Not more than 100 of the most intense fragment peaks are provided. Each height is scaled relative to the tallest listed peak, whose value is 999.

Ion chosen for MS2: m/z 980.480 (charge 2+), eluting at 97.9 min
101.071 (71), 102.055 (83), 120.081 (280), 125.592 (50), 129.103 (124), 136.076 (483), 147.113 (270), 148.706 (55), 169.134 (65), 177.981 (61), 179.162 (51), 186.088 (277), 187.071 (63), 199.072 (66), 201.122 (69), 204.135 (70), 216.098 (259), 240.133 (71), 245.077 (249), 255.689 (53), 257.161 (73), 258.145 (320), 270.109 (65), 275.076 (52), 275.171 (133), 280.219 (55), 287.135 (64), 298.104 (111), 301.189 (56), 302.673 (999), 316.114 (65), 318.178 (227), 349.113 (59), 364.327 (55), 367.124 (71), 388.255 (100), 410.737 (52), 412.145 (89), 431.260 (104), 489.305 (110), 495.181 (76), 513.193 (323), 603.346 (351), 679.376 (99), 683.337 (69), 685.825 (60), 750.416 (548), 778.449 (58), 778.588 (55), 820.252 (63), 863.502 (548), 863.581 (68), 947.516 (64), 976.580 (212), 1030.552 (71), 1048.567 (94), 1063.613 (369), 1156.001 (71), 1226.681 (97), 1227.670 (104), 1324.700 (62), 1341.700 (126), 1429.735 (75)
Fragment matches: 147.113: y_1, 275.171: y_2, 388.255: y_3, 489.305: y_4, 603.346: y_5, 750.416: y_6, 863.502: y_7, 976.580: y_8, 1063.613: y_9, 1226.681: y_10, 1341.700: y_11, 245.077: b_2, 316.114: b_3, 129.103: y_1-H2O, 257.161: y_2-H2O, 258.145: y_2-NH3, 298.104: b_3-H2O, 412.145: b_4-H2O, 513.193: b_5-H2O, 102.055: a_1, 186.088: int(AN), 187.071: int(DA), 201.122: int(SI), 216.098: int(NT), 287.135: int(ANT), 101.071: immonium Q, 120.081: immonium F, 136.076: immonium Y
Top hit: EDANTSDYSIIFNTLQK selected as M+1, probability 90%
Molecular formula: C85H131N21O32; Calculated mass: 1957.9269 Da; Share of listed intensity explained: 63%; Bonds covered: 13 of 16; Neutral mass: 1958.945 Da (M+1 peak)

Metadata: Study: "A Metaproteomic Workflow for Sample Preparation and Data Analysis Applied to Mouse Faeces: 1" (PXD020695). Experimental condition: organism: mouse gut metagenome; material: faeces. Enzyme: trypsin. Mass spectrometer Q Exactive HF, fragmentation HCD.